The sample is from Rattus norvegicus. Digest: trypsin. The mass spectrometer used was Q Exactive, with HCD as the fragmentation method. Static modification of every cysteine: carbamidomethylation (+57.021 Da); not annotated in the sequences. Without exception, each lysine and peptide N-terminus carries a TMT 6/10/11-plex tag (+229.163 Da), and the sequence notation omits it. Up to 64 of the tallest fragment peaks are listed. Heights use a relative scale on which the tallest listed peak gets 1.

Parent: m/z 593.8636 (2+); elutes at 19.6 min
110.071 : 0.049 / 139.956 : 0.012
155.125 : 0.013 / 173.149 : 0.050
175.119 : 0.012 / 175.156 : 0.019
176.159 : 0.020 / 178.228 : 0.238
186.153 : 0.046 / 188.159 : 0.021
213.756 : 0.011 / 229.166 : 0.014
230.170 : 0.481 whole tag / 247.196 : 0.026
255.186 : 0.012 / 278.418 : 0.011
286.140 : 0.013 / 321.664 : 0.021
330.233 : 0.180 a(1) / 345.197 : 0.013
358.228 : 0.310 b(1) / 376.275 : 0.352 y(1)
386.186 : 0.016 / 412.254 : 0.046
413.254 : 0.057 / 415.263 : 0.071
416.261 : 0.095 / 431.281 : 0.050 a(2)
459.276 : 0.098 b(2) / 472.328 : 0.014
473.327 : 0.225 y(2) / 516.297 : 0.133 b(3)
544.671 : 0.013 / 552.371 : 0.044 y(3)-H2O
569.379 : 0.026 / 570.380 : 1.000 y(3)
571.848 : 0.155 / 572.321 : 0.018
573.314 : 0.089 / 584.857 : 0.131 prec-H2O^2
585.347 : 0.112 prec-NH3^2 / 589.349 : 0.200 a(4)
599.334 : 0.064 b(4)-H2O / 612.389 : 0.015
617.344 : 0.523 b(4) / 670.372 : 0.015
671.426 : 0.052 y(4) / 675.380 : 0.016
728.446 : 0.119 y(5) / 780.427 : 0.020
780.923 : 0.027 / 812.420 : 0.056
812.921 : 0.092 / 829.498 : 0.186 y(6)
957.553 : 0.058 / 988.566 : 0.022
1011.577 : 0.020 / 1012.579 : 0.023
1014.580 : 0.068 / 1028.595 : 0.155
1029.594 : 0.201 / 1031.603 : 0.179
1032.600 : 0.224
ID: QTGTPPK
Estimated confidence: high, 99%
Modifications: only the fixed ones
Chemical formula: C47[13C]8H93N11[15N]2O15
Theoretical neutral mass: 1185.7123 Da
Protein match: Prenylcysteine oxidase 1 (Pcyox1, Q99ML5)
Position in protein: 284-290
Protein's organism: Rattus norvegicus
Measured neutral mass: 1185.713 Da
Residues the ladder does not order: none